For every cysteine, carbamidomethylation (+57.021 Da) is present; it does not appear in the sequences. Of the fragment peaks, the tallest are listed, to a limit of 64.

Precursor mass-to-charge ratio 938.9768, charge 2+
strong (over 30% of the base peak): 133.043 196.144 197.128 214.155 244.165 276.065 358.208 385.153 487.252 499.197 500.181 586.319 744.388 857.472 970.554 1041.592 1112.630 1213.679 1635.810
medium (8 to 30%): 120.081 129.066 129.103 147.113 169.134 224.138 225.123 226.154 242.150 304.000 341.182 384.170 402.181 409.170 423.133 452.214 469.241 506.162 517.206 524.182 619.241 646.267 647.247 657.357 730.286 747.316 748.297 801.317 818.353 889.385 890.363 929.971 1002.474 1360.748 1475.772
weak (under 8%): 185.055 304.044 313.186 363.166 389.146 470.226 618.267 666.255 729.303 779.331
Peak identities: imm F at 120.081; y1-H2O at 129.103; imm C(cam) at 133.043; y1 at 147.113; a2 at 214.155; b2-H2O at 224.138; b2-NH3 at 225.123; y2-H2O at 226.154; b2 at 242.150; y2 at 244.165; int CD at 276.065; y3-NH3 at 341.182; y3 at 358.208; b3-H2O at 384.170; b3-NH3 at 385.153; int ICD at 389.146; b3 at 402.181; int CDF at 423.133; y4-H2O at 469.241; y4-NH3 at 470.226; y4 at 487.252; b4-H2O at 499.197; b4-NH3 at 500.181; b4 at 517.206; int CDFT at 524.182; y5 at 586.319; b5-H2O at 646.267; b5-NH3 at 647.247; y6 at 657.357; y7 at 744.388; b6-H2O at 747.316; b6-NH3 at 748.297; b7-H2O at 818.353; y8 at 857.472; b8-H2O at 889.385; b8-NH3 at 890.363; precursor-H2O^2+ at 929.971; y9 at 970.554; b9-H2O at 1002.474; y10 at 1041.592; y11 at 1112.630; y12 at 1213.679; y13 at 1360.748; y14 at 1475.772; y15 at 1635.810
Sequence: QICDFTAALLSAVENPK - very strong, 99%
PTMs: only the fixed ones
Molecular formula: C82H133N21O27S
Theoretical neutral mass: 1875.9400 Da
Intensity explained: 82%
Backbone bonds with an ion: 15 of 16
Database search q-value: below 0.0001
Neutral mass: 1875.939 Da
Residues the ladder does not order: Q1-I2

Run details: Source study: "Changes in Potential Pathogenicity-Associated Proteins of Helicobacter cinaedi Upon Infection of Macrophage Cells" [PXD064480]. The sample was prepared from Helicobacter cinaedi CCUG 18818 = ATCC BAA-847. Sample details: strain: ATCC BAA-847. The digest was prepared with trypsin. Tandem mass spectra were obtained on Q Exactive HF.